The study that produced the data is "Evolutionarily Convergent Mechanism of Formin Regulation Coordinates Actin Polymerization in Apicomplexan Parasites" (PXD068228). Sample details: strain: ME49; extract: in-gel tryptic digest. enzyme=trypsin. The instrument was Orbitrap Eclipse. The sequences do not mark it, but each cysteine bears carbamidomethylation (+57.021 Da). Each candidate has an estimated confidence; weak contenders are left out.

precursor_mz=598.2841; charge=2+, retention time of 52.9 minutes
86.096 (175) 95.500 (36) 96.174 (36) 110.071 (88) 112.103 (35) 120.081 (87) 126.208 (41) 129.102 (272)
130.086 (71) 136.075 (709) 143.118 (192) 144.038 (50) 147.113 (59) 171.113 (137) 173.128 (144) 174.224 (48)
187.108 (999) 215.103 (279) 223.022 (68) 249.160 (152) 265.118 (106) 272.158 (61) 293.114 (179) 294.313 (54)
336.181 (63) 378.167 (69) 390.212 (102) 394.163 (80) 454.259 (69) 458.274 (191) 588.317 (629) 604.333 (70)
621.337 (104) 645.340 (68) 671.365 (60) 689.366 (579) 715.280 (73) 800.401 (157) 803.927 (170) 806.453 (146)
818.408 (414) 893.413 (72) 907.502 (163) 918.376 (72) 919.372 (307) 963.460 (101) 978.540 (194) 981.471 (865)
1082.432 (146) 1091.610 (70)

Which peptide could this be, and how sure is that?
  DVYETPTGWK (high)

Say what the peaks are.
187.108	a2+
981.471	y8+
136.075	imm. Y
588.317	y5+
689.366	y6+
818.408	y7+
215.103	b2+
129.102	y1-H2O+
293.114	internal YE
800.401	y7-H2O+
265.118	internal YE-CO
390.212	y3+
963.460	y8-H2O+
394.163	internal YET
130.086	y1-NH3+
378.167	b3+
336.181	y6-H2O++
147.113	y1+

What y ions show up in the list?
y1, y3, y5, y6, y7 and y8.

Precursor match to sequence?
Computed m/z 598.2851, giving -1.7 ppm error.